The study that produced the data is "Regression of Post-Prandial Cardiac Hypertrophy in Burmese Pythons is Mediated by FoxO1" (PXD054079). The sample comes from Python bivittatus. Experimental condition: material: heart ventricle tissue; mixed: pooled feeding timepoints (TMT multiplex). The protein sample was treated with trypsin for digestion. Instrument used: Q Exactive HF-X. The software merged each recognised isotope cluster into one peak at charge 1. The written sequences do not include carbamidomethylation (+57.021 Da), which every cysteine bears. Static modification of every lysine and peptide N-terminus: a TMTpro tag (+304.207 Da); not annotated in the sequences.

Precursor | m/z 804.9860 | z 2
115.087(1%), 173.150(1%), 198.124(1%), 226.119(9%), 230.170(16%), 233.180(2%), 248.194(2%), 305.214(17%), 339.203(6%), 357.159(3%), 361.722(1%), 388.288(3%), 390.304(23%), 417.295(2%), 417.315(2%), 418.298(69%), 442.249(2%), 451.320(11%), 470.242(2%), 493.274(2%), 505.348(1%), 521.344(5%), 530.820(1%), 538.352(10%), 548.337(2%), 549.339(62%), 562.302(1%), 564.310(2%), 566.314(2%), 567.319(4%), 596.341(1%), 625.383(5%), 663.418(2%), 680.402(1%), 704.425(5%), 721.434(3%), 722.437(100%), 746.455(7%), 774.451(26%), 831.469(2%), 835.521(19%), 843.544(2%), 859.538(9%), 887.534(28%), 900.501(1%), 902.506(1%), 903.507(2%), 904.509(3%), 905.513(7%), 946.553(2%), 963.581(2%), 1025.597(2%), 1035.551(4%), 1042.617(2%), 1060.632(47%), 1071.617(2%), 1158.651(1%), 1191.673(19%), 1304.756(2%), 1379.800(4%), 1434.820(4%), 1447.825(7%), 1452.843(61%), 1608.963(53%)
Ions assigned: 451.320 = y1, 538.352 = y2, 625.383 = y3, 722.437 = y4, 361.722 = y4 2+, 835.521 = y5, 963.581 = y6, 1060.632 = y7, 530.820 = y7 2+, 1191.673 = y8, 596.341 = y8 2+, 418.298 = b1, 549.339 = b2, 774.451 = b4, 887.534 = b5, 1071.617 = b7, 1158.651 = b8, 704.425 = y4-H2O, 946.553 = y6-NH3, 1042.617 = y7-H2O, 390.304 = a1, 521.344 = a2, 746.455 = a4, 859.538 = a5, 1608.963 = precursor, 198.124 = int. PQ-CO, 226.119 = int. PQ, 339.203 = int. PQL, 357.159 = int. MPQ, 470.242 = int. MPQL, 305.214 = tag ion
Proposed peptides: {"IMPQLPSSK": "confident, 99%"}
Modifications: only the fixed ones
Formula: C60[13C]14H127N13[15N]4O19S
Theoretical neutral mass: 1607.9566 Da
Backbone bonds with an ion: 8 of 8